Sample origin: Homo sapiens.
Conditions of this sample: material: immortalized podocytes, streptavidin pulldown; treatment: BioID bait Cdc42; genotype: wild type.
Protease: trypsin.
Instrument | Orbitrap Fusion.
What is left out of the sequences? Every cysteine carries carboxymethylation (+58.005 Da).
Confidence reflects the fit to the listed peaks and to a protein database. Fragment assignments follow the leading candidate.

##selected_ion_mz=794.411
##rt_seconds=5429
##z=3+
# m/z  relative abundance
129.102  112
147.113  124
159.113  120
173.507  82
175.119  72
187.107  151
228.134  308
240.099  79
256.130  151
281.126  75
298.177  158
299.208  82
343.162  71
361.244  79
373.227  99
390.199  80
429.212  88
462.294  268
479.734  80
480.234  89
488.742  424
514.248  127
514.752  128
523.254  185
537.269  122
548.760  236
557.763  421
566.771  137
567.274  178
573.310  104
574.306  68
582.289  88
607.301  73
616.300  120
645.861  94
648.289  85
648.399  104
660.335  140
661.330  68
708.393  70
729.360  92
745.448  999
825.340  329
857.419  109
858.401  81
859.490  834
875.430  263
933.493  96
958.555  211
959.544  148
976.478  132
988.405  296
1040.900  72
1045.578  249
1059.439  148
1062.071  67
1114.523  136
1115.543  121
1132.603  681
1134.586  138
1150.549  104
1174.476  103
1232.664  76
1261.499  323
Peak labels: y1-H2O = 129.102, y1 = 147.113, internal SV-CO = 159.113, internal SV = 187.107, b3 = 298.177, y3 = 361.244, y7++ = 373.227, y4 = 462.294, b5 = 573.310, y6 = 648.399, b6 = 660.335, b7-H2O = 729.360, y7 = 745.448, b8-H2O = 857.419, b8-NH3 = 858.401, y8 = 859.490, b8 = 875.430, y9 = 958.555, b9 = 976.478, y10 = 1045.578, y11 = 1132.603, b11 = 1150.549
Putative peptide: TPVFQSSQTSSVSSVNPSVTTIK [99%]
Elemental formula: C102H169N27O38
Observed mass: 2380.211 Da
Order not fixed by the main ion series: T1-V3, F4-Q5, S7-Q8, S18-V19, T21-I22
Looks chimeric with: GGLVSDAYGEDDFSR/2 at m/z 794.35, with y1 = 175.119, b3 = 228.134, y7 = 825.340, y8 = 988.405, y9 = 1059.439, y11 = 1261.499